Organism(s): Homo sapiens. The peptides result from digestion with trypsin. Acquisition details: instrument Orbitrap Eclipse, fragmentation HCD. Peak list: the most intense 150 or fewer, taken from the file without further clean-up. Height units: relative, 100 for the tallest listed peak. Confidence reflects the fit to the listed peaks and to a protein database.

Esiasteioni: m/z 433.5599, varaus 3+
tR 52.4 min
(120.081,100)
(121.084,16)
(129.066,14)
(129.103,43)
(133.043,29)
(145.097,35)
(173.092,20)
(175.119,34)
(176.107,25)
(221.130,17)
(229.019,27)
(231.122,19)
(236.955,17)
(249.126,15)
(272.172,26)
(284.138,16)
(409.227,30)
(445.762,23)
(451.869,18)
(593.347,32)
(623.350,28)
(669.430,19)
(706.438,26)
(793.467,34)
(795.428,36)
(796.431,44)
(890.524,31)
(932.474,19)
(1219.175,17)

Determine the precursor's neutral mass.
1297.658 Da, from (m/z − 1.00728) × 3.

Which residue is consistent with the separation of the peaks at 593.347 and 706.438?
With a residue mass of 113.084, leucine or isoleucine (L/I) matches the gap of 113.091.

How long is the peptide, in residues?
11 amino acid residues.

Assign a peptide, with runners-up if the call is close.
{"FTC(+57.02)PSLALHPR": 0.99}

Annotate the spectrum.
120.081: immonium F | 121.084: immonium F M+1 | 133.043: immonium C(cam) | 175.119: y1 | 221.130: a2 | 249.126: b2 | 272.172: y2 | 409.227: y3 | 445.762: y8(2+) | 593.347: y5 | 706.438: y6 | 793.467: y7 | 890.524: y8

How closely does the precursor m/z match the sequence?
Error -1.7 ppm vs. calculated m/z 433.5607.